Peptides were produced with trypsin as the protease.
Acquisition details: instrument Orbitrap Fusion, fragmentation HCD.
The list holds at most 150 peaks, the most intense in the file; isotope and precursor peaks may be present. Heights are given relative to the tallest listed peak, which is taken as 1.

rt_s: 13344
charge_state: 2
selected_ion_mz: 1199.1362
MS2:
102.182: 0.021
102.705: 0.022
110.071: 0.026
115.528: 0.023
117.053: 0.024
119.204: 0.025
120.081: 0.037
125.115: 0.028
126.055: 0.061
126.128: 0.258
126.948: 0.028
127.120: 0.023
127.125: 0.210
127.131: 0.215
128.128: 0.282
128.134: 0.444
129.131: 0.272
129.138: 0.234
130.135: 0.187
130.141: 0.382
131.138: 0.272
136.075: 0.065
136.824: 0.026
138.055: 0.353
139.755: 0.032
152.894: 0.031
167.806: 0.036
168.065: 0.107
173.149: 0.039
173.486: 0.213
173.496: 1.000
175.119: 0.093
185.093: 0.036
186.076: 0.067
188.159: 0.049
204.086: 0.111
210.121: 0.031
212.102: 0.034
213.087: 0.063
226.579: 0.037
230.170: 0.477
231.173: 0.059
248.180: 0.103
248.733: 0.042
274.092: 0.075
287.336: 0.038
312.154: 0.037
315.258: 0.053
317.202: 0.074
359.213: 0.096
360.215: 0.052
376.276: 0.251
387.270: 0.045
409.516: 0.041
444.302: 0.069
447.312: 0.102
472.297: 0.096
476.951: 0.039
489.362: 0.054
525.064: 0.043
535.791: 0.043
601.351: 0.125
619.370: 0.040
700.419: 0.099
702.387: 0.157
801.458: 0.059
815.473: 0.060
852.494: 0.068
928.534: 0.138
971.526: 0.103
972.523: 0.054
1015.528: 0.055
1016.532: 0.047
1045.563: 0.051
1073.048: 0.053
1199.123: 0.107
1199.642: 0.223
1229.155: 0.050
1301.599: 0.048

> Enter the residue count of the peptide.
It has 16 residues.

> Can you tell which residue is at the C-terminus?
K (lysine).

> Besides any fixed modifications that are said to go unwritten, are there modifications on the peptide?
Yes. On the peptide: a TMT 6/10/11-plex tag on the N-terminus and a TMT 6/10/11-plex tag on K16.

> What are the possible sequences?
[+229.1629]-EITEITEIEEEYEIAK[+229.1629] 0.99

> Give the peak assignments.
230.170 = cleaved tag, 128.134 = tag reporter, 130.141 = tag reporter, 128.128 = tag reporter, 129.131 = tag reporter, 131.138 = tag reporter, 126.128 = tag reporter, 376.276 = y1, 129.138 = tag reporter, 127.131 = tag reporter, 127.125 = tag reporter, 130.135 = tag reporter, 702.387 = b4, 447.312 = y2, 359.213 = b1, 472.297 = b2, 444.302 = a2, 136.075 = immonium Y, 815.473 = b5, 231.173 = cleaved tag 13C, 360.215 = b1 13C, 1045.563 = b7, 127.120 = tag reporter

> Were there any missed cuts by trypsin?
Missed sites: 0.